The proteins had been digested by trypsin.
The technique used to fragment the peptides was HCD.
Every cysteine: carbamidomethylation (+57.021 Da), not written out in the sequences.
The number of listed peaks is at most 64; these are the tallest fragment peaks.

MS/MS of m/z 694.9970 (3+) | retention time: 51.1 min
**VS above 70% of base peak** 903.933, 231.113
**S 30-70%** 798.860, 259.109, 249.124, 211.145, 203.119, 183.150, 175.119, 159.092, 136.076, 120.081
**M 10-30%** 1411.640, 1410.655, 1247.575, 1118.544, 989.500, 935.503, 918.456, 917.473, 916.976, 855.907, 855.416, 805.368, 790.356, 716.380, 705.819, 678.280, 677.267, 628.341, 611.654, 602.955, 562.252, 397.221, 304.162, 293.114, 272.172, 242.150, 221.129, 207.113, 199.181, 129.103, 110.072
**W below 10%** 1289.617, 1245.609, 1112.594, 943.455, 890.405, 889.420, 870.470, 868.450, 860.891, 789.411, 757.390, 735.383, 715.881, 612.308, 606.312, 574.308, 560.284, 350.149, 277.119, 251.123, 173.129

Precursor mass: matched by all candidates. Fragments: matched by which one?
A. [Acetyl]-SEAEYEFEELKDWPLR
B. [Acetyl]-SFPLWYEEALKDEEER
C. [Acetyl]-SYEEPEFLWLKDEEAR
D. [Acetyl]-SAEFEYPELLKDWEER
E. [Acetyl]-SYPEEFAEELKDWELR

B: [Acetyl]-SFPLWYEEALKDEEER. Matched b and y ions by option: 1 for A, 16 for B, 3 for C, 3 for D and 2 for E.

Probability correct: 0.99
Assignments: 120.081 -> immonium F, 136.076 -> immonium Y, 159.092 -> immonium W, 175.119 -> y1, 183.150 -> internal PL-CO, 211.145 -> internal PL, 249.124 -> a2, 259.109 -> b2-H2O, 277.119 -> b2, 293.114 -> internal YE, 304.162 -> y2, 350.149 -> internal WY, 397.221 -> internal PLW, 560.284 -> internal PLWY, 562.252 -> y4, 602.955 -> y14+++, 677.267 -> y5, 705.819 -> y11++, 790.356 -> y12-NH3++, 798.860 -> y12++, 805.368 -> y6, 855.416 -> y13++, 890.405 -> b14++, 903.933 -> y14++, 918.456 -> y7, 989.500 -> y8, 1118.544 -> y9, 1247.575 -> y10, 1410.655 -> y11